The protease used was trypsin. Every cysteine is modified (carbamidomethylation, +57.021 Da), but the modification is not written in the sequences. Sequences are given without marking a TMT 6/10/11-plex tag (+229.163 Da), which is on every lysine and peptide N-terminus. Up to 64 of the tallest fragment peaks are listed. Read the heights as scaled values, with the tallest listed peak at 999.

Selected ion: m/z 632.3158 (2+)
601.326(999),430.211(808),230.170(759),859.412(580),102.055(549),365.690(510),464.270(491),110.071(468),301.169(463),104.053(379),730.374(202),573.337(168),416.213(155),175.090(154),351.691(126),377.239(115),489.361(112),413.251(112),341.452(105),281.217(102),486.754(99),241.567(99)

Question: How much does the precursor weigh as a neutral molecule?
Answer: Using (m/z − 1.00728) × 2, the mass is 1262.617 Da.

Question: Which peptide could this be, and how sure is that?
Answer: FSHEEIAMA [98%]

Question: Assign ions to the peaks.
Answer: immonium E 102.06; immonium M 104.05; immonium H 110.07; tag ion 230.17; b4++ 365.69; b1+ 377.24; b5++ 430.21; b2+ 464.27; b6++ 486.75; a3+ 573.34; b3+ 601.33; b4+ 730.37; b5+ 859.41

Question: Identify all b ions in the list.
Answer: b1, b2, b3, b4, b5 and b6.

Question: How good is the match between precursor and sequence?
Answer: The calculated value is m/z 632.3157, and the resulting error is +0.2 ppm.